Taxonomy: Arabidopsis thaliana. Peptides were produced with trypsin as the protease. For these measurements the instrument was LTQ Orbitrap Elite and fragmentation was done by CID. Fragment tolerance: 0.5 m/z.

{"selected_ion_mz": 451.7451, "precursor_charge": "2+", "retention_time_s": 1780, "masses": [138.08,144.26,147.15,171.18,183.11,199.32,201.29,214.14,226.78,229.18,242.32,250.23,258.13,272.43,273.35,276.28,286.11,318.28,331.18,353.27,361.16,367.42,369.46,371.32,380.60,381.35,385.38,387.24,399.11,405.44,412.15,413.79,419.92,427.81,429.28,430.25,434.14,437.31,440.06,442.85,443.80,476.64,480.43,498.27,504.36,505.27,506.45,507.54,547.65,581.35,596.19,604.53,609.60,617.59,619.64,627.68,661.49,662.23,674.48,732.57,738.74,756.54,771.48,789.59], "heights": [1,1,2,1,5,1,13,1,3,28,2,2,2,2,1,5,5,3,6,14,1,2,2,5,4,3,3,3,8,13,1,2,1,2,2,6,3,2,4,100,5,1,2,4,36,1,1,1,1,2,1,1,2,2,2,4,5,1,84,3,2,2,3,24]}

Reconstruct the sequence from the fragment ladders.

Precursor: m/z 451.7451; charge: 2+; neutral mass: 901.476 Da.

We read the y series from the C-terminus, starting from water plus a proton (19.018):
y1 147.15: +128.13 = K/Q
y2 276.28: +129.13 = E
y3 405.44: +129.16 = E
y4 504.36: +98.92 = V
y6 674.48: +170.12 = perhaps A + V, or G + L/I (order unknown)
y7 789.59: +115.11 = D
How far from the last y ion to MH+? 112.89 = L/I

The b series goes from the N-terminus, and its starting value is a proton (1.007):
b2 229.18: +228.17 = perhaps D + L/I, or E + V, or M + P, or N + N (order unknown)
b3 286.11: +56.93 = G
b5 498.27: +212.16 = perhaps D + P, or L/I + V (order unknown)
b7 756.54: +258.27 = perhaps E + E
Gap from the last b ion to MH+ - H2O: 127.93 = K/Q

Across the two ladders, b 286.11 to the complement of y 504.36: 113.02 = L/I

Assigned peptide IDGLVEEK, theoretical mass 901.476 Da. Note that the steps do not separate L from I or K from Q.

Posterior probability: 99%
Explained peaks:
ion	m/z
y1	147.15
a2	201.29
b2	229.18
y2	276.28
b3	286.11
a4	371.32
b4-H2O	381.35
y3-H2O	387.24
y3	405.44
precursor-H2O^2	442.85
b5	498.27
y4	504.36
y4 isotope	505.27
y6	674.48
b7	756.54
y7-H2O	771.48
y7	789.59